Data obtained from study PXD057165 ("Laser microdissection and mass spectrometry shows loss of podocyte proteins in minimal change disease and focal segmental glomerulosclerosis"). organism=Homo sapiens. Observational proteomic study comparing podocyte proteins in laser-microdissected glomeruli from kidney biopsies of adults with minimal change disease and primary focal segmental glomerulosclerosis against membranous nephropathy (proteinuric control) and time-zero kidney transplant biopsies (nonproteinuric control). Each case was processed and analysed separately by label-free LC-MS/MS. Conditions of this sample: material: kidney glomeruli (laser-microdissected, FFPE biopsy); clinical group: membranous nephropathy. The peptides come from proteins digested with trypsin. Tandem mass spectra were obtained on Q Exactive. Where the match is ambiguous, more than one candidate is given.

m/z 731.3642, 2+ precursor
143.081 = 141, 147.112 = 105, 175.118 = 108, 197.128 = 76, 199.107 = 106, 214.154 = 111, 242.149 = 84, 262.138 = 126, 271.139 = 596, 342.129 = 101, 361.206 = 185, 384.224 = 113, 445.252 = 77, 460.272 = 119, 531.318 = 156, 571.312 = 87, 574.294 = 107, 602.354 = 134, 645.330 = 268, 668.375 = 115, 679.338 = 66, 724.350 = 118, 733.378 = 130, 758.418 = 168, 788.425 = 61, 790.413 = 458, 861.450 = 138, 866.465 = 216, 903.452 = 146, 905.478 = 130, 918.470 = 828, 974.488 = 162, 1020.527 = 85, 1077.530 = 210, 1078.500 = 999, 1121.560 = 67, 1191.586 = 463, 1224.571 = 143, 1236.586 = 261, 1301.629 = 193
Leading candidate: AAQLC[+57.0215]GAGMAAVVDK (0.99)
Mods: carbamidomethylation on C5
Molecular formula: C60H104N18O20S2
Calculated mass: 1460.7116 Da
Precursor mass error: +1.6 ppm
Share of listed intensity explained: 64%
Cleavages seen: 13 of 14
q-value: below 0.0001
Taxon: Homo sapiens
Order not fixed by the main ion series: none
Fragment ions: 143.081 is b(2)+, 147.112 is y(1)+, 214.154 is int(QL-CO), 242.149 is int(QL), 262.138 is y(2)+, 271.139 is b(3)+, 361.206 is y(3)+, 384.224 is b(4)+, 460.272 is y(4)+, 531.318 is y(5)+, 602.354 is y(6)+, 733.378 is y(7)+, 790.413 is y(8)+, 861.450 is y(9)+, 918.470 is y(10)+, 1078.500 is y(11)+, 1191.586 is y(12)+, 1301.629 is y(13)-H2O+